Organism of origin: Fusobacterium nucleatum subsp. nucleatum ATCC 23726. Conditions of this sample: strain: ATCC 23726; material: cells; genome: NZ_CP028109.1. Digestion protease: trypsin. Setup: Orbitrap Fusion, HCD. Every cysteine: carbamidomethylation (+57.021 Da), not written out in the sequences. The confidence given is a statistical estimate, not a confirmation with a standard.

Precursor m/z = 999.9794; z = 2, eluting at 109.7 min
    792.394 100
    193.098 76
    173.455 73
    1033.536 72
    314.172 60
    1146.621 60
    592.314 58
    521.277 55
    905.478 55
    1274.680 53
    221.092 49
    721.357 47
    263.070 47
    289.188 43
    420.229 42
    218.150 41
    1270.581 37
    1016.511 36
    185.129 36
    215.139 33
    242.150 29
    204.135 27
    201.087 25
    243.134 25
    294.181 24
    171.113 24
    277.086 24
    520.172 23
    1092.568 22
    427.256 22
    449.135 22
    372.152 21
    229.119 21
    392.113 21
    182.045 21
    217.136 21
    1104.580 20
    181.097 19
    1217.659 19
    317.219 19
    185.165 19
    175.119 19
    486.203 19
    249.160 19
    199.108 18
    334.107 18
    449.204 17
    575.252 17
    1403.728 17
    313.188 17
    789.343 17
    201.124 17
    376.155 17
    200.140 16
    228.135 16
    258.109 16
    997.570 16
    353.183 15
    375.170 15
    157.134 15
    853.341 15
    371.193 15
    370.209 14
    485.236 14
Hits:
1. GYIDM[Oxidation]EGAIQIAEATMAAK, 0.99
Modified residues: oxidation on M5 | Molecular formula: C85H139N21O30S2 | Monoisotopic mass: 1997.9438 Da | Cleavages seen: 15 of 18 | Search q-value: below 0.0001 | Protein: Glutaconyl-CoA decarboxylase subunit alpha (gcdA, D5RC23) | Measured neutral mass: 1997.944 Da | Order not shown by the fragments: G1-Y2, I3-D4, A18-K19
Fragment assignments: 218.150 y2, 289.188 y3, 420.229 y4, 521.277 y5, 592.314 y6, 721.357 y7, 792.394 y8, 905.478 y9, 1033.536 y10, 1146.621 y11, 1217.659 y12, 1274.680 y13, 1403.728 y14, 221.092 b2, 449.204 b4, 853.341 b8, 200.140 y2-H2O, 201.124 y2-NH3, 1016.511 y10-NH3, 789.343 b8-CH4SO, 193.098 a2, 157.134 int(AI-CO), 185.129 int(AI), 201.087 int(AE), 229.119 int(ID), 242.150 int(IQ), 258.109 int(EGA), 263.070 int(DM[Oxidation]), 277.086 int(M[Oxidation]E), 313.188 int(AIQ), 314.172 int(IAE), 334.107 int(M[Oxidation]EG), 370.209 int(GAIQ), 371.193 int(EGAI), 375.170 int(ATMA), 376.155 int(IDM[Oxidation]), 392.113 int(DM[Oxidation]E), 449.135 int(DM[Oxidation]EG)